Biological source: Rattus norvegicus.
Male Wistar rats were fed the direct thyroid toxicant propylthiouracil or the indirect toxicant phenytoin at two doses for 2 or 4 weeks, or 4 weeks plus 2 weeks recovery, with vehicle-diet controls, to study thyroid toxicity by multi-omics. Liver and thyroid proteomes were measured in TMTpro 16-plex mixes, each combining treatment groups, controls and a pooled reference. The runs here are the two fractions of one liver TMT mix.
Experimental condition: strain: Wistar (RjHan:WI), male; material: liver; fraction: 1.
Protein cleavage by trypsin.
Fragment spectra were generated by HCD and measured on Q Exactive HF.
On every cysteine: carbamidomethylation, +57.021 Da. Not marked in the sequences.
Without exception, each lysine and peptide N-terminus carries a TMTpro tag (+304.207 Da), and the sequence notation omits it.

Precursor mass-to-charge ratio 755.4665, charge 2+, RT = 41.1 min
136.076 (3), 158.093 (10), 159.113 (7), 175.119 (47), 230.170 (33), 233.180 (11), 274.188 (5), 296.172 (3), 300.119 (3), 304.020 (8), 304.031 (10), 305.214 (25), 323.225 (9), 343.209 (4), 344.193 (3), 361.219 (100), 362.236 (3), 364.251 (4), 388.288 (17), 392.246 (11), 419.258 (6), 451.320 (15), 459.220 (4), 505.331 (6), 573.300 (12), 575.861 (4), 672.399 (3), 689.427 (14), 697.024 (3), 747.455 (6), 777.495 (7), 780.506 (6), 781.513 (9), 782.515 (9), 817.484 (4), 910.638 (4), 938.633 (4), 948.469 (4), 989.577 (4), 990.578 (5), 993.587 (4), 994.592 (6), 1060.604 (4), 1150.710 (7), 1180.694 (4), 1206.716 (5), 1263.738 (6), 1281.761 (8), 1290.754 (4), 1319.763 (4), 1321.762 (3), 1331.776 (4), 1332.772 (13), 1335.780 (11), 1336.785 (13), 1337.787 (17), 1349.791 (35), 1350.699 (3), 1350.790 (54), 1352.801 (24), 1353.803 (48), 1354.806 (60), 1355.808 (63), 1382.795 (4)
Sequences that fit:
1. SLKPDSVR, 99%
Mods: only the fixed ones | Chemical formula: C54[13C]14H118N14[15N]4O19 | Error: +0.8 ppm | Explained intensity: 27% | From protein: Aflatoxin B1 aldehyde reductase member 2 (Akr7a2, Q8CG45) | Protein positions: 121-128 | Organism: Rattus norvegicus | Measured neutral mass: 1508.918 Da
Marked peaks: 361.219 is y3 | 175.119 is y1 | 305.214 is whole tag | 573.300 is y5 | 392.246 is b1 | 158.093 is y1-NH3 | 505.331 is b2 | 274.188 is y2 | 459.220 is y4-NH3 | 343.209 is y3-H2O | 364.251 is a1 | 300.119 is int(PDS) | 344.193 is y3-NH3